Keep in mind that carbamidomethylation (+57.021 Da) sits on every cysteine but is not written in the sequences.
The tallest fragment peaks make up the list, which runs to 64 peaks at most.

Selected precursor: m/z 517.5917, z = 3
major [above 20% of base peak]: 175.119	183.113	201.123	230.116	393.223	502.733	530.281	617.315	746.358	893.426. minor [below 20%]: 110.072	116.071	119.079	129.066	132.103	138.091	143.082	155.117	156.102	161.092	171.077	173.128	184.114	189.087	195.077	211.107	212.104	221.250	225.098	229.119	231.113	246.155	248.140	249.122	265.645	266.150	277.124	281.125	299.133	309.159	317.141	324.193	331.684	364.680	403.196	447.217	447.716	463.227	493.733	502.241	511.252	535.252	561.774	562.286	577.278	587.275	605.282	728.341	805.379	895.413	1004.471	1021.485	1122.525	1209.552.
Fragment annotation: 175.119 -> y1 +R; 246.155 -> y2 +A; 393.223 -> y3 +F; 265.645 -> y4^2+ +H; 617.315 -> y5 +S; 309.159 -> y5^2+; 746.358 -> y6 +E; 893.426 -> y7 +F; 447.217 -> y7^2+; 511.252 -> y8^2+ +Q; 1122.525 -> y9 +T; 561.774 -> y9^2+; 1209.552 -> y10 +S; 605.282 -> y10^2+; 229.119 -> b2 +EV; 530.281 -> b5 +LST; 1021.485 -> b9; 728.341 -> y6-H2O; 364.680 -> y6-H2O^2+; 502.241 -> y8-H2O^2+; 502.733 -> y8-NH3^2+; 211.107 -> b2-H2O; 324.193 -> b3-H2O; 1004.471 -> b9-NH3; 201.123 -> a2; 161.092 -> int ST-CO; 171.077 -> int ST-H2O; 189.087 -> int ST; 212.104 -> int TQ-H2O; 225.098 -> int SH; 230.116 -> int TQ; 110.072 -> H immonium
Ranking: {"EVLSTQFESHFAR": "99%"}
Modifications: none
Molecular formula: C69H103N19O22
Calculated monoisotopic mass: 1549.7525 Da
Bonds covered: 11 of 12
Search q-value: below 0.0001
Source protein: Aminopeptidase (pepN, A0A0H2ZN13)
Location: 114-126
Taxon: Streptococcus pneumoniae
Order taken from the database: E1-V2

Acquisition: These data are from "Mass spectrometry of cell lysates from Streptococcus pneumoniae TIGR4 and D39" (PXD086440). Species listed for the study: Streptococcus pneumoniae TIGR4 and Streptococcus pneumoniae D39. Sample details: strain: D39; genotype: wild type; material: cell lysate; extract: size-exclusion fractions 4-5, >10 kDa, SDS-PAGE band. Proteolytic enzyme: trypsin. Spectra were acquired on Q Exactive HF.